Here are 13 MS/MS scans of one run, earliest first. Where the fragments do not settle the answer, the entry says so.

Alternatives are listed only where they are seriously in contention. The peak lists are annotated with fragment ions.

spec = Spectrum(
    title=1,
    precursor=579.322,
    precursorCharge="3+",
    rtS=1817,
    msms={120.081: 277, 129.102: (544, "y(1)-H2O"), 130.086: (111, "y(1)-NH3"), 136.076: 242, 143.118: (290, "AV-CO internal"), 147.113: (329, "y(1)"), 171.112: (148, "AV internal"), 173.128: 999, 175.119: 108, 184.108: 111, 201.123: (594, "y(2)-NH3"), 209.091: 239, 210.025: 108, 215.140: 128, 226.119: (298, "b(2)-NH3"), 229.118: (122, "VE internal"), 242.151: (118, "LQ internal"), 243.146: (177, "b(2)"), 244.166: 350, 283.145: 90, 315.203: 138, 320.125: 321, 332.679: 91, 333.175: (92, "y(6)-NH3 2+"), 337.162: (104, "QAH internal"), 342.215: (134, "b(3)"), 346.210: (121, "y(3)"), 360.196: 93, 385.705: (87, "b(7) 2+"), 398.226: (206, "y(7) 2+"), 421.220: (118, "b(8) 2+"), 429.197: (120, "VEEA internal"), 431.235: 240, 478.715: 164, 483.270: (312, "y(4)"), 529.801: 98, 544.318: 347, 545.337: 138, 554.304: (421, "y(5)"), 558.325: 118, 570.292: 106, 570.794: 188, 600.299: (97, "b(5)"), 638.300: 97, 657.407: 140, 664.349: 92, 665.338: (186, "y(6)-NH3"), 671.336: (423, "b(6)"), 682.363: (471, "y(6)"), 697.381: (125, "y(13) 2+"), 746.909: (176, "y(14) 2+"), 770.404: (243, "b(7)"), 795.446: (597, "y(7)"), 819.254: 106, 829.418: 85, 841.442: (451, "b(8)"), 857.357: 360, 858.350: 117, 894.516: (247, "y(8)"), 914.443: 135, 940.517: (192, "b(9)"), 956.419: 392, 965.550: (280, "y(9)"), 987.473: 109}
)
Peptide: NKVEEAVAVLQAHQAK at M+1
P(correct): 99%
Not ruled out: none
Modified residues: none; Monoisotopic mass: 1733.9424 Da; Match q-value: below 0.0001; Protein: Polyadenylate-binding protein (PSYICH_LOCUS4465, A0A9P0CNQ4); Precursor neutral mass: 1734.944 Da (M+1 peak)

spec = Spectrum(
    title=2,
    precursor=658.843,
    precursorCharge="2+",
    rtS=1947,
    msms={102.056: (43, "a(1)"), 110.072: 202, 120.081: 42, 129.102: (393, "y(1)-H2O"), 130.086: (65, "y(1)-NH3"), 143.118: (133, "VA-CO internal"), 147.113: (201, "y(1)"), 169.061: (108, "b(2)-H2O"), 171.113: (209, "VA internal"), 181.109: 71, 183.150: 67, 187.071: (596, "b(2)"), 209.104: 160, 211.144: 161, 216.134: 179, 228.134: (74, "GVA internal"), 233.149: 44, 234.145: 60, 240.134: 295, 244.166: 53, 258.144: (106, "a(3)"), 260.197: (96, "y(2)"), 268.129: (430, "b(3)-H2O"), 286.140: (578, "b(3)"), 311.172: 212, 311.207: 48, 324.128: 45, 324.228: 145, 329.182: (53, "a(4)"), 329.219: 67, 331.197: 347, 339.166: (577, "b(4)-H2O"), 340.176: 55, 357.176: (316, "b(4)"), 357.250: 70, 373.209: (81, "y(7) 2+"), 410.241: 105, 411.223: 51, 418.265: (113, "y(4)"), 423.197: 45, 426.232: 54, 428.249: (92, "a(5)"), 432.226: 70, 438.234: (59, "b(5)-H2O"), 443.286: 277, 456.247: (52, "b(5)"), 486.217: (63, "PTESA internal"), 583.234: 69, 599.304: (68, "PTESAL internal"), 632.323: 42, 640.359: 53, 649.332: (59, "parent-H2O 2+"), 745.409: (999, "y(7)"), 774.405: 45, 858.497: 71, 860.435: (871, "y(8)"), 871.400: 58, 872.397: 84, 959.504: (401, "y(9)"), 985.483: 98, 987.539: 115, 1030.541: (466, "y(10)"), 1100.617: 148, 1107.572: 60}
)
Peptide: EGVAVDPTESALK at M+1
P(correct): 99%
Not ruled out: none
Modified residues: none; Monoisotopic mass: 1314.6667 Da; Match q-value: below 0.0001; Precursor neutral mass: 1315.671 Da (M+1 peak)

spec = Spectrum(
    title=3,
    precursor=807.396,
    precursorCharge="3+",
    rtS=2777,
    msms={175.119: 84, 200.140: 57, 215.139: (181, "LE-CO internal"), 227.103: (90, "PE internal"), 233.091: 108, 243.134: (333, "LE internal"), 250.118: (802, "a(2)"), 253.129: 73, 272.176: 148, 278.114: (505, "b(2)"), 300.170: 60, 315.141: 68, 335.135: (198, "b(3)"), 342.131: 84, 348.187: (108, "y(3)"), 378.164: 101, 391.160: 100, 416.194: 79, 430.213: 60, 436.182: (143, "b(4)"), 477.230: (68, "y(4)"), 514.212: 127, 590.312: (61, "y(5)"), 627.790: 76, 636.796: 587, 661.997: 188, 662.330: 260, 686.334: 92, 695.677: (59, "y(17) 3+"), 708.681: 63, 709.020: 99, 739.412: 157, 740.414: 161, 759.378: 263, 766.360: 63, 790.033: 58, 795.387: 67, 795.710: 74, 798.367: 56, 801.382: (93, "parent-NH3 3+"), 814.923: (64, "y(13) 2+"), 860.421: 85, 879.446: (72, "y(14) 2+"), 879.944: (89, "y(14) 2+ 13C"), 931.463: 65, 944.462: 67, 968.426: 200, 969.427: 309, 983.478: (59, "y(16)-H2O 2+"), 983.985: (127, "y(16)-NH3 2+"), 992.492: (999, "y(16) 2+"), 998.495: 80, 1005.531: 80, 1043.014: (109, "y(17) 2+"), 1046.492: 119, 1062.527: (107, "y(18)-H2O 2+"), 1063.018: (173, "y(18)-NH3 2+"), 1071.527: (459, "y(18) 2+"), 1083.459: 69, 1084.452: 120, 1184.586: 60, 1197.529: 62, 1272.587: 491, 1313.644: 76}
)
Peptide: NYGTPEEEQHRLEVFLENSK at M+1
P(correct): 90%
Not ruled out: none
Modified residues: none; Monoisotopic mass: 2418.1452 Da; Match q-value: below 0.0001; Protein: Cathepsin propeptide inhibitor domain-containing protein (PSYICH_LOCUS2606, A0A9P0CL34); Precursor neutral mass: 2419.166 Da (M+1 peak)

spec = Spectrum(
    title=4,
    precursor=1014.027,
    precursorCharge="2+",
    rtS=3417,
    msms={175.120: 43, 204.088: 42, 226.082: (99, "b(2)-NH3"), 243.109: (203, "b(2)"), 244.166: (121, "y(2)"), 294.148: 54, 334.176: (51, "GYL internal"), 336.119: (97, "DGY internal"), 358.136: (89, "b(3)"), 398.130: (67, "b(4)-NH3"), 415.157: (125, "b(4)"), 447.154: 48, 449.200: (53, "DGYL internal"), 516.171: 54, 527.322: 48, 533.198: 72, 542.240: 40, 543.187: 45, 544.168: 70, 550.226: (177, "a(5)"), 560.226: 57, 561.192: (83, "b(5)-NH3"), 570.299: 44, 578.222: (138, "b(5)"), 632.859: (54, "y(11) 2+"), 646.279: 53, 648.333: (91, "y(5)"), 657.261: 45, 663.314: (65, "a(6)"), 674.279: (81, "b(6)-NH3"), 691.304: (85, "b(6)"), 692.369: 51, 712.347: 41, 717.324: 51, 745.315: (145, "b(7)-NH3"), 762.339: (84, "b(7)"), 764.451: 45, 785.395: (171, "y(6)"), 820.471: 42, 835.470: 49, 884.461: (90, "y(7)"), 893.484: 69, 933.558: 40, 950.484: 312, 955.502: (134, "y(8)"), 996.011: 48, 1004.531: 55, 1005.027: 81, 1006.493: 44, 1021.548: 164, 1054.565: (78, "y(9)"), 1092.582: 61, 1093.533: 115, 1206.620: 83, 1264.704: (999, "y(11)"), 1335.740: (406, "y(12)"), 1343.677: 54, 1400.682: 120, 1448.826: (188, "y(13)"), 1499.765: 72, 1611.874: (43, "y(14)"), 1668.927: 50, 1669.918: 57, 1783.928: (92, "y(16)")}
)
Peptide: NQDGYLAPLVAVHFEQPK at M+1
P(correct): 99%
Not ruled out: none
Modified residues: none; Monoisotopic mass: 2025.0320 Da; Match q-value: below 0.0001; Protein: Sodium/potassium-transporting ATPase subunit beta-2 (PSYICH_LOCUS624, A0A9P0CGP9); Precursor neutral mass: 2026.039 Da (M+1 peak)

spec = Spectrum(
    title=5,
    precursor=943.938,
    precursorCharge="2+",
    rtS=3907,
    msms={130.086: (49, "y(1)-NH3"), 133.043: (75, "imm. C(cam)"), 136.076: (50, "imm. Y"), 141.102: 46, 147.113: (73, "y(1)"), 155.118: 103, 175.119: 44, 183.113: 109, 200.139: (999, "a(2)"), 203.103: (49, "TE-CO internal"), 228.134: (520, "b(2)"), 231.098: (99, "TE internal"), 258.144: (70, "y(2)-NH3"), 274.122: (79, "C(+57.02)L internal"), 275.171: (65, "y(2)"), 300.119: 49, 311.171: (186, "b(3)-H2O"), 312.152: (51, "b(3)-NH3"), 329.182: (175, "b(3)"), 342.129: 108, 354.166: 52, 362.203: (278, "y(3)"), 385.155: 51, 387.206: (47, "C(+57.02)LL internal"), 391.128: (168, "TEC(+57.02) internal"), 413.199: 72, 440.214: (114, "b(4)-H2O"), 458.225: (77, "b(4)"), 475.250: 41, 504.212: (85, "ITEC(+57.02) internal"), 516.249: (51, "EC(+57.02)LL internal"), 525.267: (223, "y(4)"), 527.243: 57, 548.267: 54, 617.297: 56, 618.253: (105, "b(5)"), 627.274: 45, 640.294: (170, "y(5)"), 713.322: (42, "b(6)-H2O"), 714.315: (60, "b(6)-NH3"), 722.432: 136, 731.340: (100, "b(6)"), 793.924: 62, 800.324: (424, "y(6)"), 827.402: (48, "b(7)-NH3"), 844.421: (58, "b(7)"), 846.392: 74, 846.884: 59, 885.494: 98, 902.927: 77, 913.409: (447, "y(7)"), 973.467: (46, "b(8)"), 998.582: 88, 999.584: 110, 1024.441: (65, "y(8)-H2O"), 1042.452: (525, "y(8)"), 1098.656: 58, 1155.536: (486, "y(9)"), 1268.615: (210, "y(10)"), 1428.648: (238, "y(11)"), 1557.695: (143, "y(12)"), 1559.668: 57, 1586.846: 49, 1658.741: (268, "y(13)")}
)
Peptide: NITEC(+57.02)LLELC(+57.02)DYSQK at M+1
P(correct): 99%
Not ruled out: none
Modified residues: carbamidomethylation on C5 and carbamidomethylation on C10; Monoisotopic mass: 1884.8598 Da; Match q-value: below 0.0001; Protein: Uncharacterized protein (PSYICH_LOCUS1639, A0A9P0CLT3); Precursor neutral mass: 1885.861 Da (M+1 peak)

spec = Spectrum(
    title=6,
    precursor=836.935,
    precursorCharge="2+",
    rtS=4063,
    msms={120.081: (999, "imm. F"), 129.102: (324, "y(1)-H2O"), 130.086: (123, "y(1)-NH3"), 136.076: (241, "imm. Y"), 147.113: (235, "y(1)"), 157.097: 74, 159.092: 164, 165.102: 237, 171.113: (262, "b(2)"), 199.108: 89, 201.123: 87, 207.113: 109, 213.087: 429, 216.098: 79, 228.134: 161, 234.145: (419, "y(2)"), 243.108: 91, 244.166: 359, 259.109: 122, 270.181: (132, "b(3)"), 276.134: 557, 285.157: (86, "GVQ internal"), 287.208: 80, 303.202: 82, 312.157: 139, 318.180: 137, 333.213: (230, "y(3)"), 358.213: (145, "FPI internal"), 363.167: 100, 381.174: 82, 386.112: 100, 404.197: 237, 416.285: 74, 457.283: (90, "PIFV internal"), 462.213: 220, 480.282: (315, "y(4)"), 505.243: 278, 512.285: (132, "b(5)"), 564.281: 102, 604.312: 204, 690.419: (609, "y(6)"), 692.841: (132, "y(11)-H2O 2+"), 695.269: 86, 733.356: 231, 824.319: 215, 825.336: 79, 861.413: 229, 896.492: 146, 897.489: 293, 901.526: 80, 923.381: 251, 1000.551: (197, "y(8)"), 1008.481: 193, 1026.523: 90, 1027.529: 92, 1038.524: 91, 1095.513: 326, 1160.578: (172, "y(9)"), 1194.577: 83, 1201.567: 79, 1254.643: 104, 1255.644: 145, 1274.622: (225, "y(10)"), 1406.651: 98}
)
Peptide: LGVQNC(+57.02)YFPIFVSK at M+1
P(correct): 99%
Not ruled out: none
Modified residues: carbamidomethylation on C6; Monoisotopic mass: 1670.8490 Da; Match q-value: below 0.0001; Protein: Bifunctional glutamate/proline--tRNA ligase (PSYICH_LOCUS12295, A0A9P0GDY6); Precursor neutral mass: 1671.855 Da (M+1 peak)

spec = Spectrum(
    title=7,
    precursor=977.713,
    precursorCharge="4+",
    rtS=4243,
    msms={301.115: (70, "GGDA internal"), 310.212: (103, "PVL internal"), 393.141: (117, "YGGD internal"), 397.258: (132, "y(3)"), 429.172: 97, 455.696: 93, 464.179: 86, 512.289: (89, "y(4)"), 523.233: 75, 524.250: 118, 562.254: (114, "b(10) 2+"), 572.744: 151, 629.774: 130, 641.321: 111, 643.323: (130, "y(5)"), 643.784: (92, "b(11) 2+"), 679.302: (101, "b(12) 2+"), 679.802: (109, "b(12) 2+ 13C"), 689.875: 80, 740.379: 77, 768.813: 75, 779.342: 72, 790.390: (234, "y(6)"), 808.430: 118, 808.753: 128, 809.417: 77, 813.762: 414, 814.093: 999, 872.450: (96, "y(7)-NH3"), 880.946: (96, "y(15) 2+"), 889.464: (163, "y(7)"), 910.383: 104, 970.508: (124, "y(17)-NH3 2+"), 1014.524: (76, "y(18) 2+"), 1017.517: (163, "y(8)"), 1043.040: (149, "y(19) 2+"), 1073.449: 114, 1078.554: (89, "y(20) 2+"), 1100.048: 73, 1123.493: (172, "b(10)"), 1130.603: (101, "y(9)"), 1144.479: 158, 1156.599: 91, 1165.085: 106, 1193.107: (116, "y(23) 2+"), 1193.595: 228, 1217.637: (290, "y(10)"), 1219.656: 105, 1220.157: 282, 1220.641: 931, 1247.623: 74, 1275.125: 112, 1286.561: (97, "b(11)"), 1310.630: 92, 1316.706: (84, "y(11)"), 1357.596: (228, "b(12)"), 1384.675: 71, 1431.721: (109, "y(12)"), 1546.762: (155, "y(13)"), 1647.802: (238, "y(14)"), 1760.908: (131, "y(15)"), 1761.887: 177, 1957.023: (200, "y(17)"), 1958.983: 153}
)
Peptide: VNPSQTHNNMYAYGGDAGAPVLTDDVSLQVFMDHLK at M+3
P(correct): 99%
Not ruled out: none
Modified residues: none; Monoisotopic mass: 3903.8196 Da; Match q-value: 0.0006; Protein: Protein transport protein SEC23 (PSYICH_LOCUS8254, A0A9P0CWT3); Precursor neutral mass: 3906.823 Da (M+3 peak)

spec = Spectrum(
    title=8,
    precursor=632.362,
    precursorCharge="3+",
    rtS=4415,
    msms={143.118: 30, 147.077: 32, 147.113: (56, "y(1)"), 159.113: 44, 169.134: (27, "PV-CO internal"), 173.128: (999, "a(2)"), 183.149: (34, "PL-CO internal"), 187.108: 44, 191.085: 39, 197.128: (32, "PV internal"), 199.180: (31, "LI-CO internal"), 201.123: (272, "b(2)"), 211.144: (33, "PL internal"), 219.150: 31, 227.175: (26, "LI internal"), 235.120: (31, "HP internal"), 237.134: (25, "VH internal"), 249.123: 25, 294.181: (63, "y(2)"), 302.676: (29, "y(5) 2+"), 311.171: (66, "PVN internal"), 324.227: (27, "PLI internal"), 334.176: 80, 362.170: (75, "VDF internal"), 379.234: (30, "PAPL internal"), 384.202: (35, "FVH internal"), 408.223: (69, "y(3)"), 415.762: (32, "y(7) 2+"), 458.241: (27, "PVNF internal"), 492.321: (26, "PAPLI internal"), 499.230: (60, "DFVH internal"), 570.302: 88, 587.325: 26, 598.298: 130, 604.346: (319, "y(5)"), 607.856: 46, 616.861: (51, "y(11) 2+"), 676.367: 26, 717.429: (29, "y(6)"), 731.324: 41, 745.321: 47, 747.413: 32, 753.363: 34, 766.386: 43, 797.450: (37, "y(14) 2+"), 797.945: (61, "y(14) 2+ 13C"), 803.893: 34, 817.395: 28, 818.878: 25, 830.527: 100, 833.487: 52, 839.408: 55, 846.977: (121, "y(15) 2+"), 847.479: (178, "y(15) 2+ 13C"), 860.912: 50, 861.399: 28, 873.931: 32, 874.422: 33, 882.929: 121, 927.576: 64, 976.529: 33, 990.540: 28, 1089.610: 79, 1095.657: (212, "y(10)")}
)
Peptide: SIVDFVHPAPLIPVNFK at M+2
P(correct): 99%
Not ruled out: none
Modified residues: none; Monoisotopic mass: 1892.0560 Da; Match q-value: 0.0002; Protein: Uncharacterized protein (PSYICH_LOCUS1135, A0A9P0G749); Precursor neutral mass: 1894.064 Da (M+2 peak)

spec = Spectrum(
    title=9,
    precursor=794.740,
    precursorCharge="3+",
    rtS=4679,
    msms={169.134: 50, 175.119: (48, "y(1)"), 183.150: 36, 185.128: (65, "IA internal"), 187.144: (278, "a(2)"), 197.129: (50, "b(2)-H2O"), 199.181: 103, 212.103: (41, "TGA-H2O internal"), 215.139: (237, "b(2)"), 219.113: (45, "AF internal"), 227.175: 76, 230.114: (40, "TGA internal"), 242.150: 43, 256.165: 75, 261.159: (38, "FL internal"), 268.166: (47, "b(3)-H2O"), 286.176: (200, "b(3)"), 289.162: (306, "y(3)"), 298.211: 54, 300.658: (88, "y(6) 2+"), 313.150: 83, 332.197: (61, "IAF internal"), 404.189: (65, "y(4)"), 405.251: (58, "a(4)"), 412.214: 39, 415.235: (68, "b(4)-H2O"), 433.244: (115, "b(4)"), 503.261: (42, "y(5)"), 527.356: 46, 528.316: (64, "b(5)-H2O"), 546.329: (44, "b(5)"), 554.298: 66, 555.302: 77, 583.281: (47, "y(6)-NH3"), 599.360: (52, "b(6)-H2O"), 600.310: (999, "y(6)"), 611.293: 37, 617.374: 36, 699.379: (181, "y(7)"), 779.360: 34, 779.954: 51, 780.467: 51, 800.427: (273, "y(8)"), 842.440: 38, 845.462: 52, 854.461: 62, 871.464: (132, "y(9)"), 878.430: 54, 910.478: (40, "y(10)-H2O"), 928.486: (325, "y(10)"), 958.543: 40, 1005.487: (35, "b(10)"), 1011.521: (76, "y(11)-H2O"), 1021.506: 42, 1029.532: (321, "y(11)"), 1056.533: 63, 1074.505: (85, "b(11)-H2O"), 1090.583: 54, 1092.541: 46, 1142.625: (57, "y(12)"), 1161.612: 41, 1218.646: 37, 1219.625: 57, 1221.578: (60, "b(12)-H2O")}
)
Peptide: TIAFLASDDASFITGATVPVDGGR at M+1
P(correct): 99%
Not ruled out: none
Modified residues: none; Monoisotopic mass: 2380.1911 Da; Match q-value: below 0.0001; Protein: Ketoreductase domain-containing protein (PSYICH_LOCUS14871, A0A9P0GHW1); Precursor neutral mass: 2381.198 Da (M+1 peak)

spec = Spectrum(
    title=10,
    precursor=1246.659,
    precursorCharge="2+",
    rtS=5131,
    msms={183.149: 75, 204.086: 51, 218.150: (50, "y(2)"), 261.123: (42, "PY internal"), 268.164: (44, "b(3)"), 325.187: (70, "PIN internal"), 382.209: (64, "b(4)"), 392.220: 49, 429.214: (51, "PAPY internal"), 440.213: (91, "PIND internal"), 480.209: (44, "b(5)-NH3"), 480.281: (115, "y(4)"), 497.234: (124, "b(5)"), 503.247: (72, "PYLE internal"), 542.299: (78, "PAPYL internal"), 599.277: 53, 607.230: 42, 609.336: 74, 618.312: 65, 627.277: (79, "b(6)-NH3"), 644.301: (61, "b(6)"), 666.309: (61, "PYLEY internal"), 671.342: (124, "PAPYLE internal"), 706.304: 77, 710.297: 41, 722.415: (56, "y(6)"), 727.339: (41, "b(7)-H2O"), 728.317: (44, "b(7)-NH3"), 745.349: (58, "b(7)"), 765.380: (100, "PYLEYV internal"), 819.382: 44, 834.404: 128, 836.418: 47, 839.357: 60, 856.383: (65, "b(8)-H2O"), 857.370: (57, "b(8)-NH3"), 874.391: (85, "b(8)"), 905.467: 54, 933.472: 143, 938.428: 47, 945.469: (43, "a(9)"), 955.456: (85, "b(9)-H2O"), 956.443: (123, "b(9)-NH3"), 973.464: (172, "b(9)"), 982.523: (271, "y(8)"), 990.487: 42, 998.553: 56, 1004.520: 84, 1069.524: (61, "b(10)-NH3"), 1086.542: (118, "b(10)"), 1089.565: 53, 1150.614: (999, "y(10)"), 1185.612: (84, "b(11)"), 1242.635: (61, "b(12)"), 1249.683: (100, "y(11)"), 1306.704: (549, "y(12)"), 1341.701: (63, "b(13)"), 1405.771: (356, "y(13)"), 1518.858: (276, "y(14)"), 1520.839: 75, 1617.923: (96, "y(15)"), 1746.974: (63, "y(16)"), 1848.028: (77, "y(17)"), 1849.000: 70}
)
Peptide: GPINDFTEVIVGVPAPYLEYVAK at M+1
P(correct): 99%
Not ruled out: none
Modified residues: none; Monoisotopic mass: 2490.3046 Da; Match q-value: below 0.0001; Protein: Triosephosphate isomerase (PSYICH_LOCUS10982, A0A9P0GCX0); Precursor neutral mass: 2491.303 Da (M+1 peak)

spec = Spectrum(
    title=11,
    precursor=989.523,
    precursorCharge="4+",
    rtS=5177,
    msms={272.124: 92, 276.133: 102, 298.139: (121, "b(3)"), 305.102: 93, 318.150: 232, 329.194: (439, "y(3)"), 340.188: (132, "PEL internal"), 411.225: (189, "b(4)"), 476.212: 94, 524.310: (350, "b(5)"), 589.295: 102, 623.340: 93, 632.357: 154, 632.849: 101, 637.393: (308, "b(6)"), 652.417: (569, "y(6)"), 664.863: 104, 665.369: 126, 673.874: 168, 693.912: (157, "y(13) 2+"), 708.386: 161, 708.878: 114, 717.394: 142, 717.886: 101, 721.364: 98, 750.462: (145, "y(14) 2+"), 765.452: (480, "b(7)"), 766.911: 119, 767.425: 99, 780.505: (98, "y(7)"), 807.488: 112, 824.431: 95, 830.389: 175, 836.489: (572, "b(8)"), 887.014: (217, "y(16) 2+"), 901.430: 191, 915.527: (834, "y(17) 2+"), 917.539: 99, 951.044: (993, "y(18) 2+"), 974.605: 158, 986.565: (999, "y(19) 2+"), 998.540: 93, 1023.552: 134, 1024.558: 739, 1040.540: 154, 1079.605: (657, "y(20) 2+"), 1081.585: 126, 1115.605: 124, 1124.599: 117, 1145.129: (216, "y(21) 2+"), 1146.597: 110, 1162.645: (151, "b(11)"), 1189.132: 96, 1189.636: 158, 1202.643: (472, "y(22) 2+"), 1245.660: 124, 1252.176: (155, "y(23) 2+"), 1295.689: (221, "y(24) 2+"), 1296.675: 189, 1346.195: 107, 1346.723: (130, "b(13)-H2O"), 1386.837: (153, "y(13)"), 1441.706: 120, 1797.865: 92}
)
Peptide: APELLLQAPTQTTSVDMWAAGC(+57.02)ILGELLGHKPLLPGR at M+1
P(correct): 75%
Not ruled out: APELLLQAPTQ(+0.98)TTSVDMWAAGC(+57.02)ILGELLGHKPLLPGR (confidence 15%)
Either deamidation, or the instrument picked a heavier isotope.
Protein: Cyclin-dependent kinase 10 (PSYICH_LOCUS10257, A0A9P0D3G2); Precursor neutral mass: 3954.063 Da (M+1 peak)

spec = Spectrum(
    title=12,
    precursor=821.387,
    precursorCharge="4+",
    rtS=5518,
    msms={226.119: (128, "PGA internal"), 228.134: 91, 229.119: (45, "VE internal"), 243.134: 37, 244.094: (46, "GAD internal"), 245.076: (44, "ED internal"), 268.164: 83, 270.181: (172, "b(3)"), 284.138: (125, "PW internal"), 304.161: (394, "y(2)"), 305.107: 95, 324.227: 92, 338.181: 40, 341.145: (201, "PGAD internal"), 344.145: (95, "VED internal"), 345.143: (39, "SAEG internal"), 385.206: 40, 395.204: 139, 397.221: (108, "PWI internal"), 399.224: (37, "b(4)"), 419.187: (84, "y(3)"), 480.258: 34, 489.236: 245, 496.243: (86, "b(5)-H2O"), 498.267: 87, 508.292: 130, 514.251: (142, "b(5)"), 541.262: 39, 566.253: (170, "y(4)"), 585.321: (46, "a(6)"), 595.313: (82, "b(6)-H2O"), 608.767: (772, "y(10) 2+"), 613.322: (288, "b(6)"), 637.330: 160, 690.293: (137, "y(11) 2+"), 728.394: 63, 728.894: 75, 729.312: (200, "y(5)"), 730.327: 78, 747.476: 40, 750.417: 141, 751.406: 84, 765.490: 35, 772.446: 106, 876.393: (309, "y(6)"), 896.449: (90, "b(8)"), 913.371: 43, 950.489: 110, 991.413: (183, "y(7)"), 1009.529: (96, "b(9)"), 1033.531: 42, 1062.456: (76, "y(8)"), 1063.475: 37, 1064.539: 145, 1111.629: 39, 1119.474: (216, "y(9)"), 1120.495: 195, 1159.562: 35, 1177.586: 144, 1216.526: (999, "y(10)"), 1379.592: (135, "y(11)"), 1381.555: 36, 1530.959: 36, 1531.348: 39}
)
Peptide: GLVEDVPWITSFTSAEGLYPGADFYFDER at M+1
P(correct): 99%
Not ruled out: none
Modified residues: none; Monoisotopic mass: 3280.5241 Da; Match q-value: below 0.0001; Protein: Carboxylic ester hydrolase (PSYICH_LOCUS2120, A0A9P0CIA8); Precursor neutral mass: 3281.519 Da (M+1 peak)

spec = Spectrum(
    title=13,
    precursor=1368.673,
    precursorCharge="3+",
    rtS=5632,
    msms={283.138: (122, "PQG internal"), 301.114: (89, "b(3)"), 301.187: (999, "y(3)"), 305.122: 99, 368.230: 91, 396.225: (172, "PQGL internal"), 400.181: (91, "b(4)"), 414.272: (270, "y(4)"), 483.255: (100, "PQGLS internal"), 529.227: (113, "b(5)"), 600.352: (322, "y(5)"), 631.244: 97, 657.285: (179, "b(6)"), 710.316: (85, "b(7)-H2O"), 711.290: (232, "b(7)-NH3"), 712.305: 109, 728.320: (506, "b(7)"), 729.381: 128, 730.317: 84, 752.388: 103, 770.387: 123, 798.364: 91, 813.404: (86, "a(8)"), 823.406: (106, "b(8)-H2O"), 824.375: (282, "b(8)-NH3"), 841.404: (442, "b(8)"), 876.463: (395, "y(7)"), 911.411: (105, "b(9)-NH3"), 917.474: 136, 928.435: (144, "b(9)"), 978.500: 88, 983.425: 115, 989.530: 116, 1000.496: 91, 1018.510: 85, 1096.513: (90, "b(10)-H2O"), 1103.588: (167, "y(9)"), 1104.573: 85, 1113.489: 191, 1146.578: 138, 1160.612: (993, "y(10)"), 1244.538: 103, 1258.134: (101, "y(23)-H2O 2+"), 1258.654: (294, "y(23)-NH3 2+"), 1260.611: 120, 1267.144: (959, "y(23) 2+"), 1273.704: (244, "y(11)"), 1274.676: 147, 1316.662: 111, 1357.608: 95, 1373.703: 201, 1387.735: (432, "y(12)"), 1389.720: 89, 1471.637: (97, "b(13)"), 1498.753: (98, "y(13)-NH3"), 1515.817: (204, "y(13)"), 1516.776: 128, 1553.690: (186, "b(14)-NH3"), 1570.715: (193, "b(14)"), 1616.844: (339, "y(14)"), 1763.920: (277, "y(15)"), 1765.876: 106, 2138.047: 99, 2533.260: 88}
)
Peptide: ADNVEQAISWNNEVPQGLSSSLFTQNIGNIFEWIGPK at M+1
P(correct): 95%
Not ruled out: none
Modified residues: none; Monoisotopic mass: 4102.0072 Da; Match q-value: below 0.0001; Protein: aldehyde dehydrogenase (NAD(+)) (PSYICH_LOCUS6667, A0A9P0CUI6); Precursor neutral mass: 4102.997 Da (M+1 peak)

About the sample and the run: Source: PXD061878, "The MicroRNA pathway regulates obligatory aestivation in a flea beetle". In terms of species, the sample is from Psylliodes chrysocephalus. Conditions of this sample: material: whole body, adult females (pool of 4). For digestion, trypsin was used. Acquisition details: instrument Q Exactive, fragmentation HCD.